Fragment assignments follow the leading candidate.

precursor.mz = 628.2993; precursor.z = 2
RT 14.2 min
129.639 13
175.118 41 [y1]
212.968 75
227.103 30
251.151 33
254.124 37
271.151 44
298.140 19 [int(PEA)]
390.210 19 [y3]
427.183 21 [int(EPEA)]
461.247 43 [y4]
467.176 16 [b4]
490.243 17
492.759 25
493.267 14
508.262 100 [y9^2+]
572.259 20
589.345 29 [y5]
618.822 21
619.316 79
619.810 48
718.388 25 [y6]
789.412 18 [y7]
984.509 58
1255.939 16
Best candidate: [Gln->pyro-Glu]-QEPEAEKASQR (confidence 99%)
Modifications: cyclisation to pyroglutamate on the N-terminus
Precursor mass error: +0.0 ppm
Explained intensity: 38%
Source protein: Solute carrier family 22 member 8 (SLC22A8, F1MII8)
Position in protein: 520-530
Precursor neutral mass: 1254.584 Da
Residues whose order the peaks leave open: Q1-E2, P3-E4, S9-Q10

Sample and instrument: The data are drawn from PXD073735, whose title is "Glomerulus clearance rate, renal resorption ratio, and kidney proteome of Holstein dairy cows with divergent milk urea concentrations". The sample was prepared from Bos taurus. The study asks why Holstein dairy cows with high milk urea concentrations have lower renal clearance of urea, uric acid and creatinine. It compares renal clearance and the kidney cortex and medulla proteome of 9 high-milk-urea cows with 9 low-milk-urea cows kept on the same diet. Sample conditions: strain: German Holstein; material: kidney cortex and medulla; medium: total mixed ration, 15% crude protein. The peptides come from proteins digested with trypsin. The instrument was Q Exactive HF.